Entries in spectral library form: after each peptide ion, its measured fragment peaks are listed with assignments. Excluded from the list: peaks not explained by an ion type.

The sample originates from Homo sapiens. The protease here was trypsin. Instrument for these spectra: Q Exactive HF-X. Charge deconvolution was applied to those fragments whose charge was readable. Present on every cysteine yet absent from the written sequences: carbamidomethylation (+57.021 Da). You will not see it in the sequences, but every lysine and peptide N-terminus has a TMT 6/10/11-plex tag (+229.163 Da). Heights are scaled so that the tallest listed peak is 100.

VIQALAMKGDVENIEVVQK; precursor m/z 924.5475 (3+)
• 230.1699 → 100 intact tag,
• 376.2753 → 33 y1,
• 1485.8861 → 20 b10,
• 329.2384 → 19 b1,
• 1828.0380 → 17 b13,
• 2070.1670 → 14 b15,
• 301.2433 → 11 a1,
• 603.4027 → 11 y3,
• 504.3339 → 10 y2,
• 442.3220 → 9 b2,
• 570.3807 → 8 b3,
• 1713.9978 → 8 b12,
• 641.4182 → 8 b4,
• 831.5133 → 7 y5,
• 2443.3933 → 7 y18,
• 2169.2385 → 7 b16,
• 702.4711 → 6 y4,
• 754.5025 → 6 b5,
• 825.5392 → 6 b6,
• 1941.1213 → 6 b14,
• 1313.8351 → 5 b8,
• 1286.7520 → 5 y9
Certainty: 99%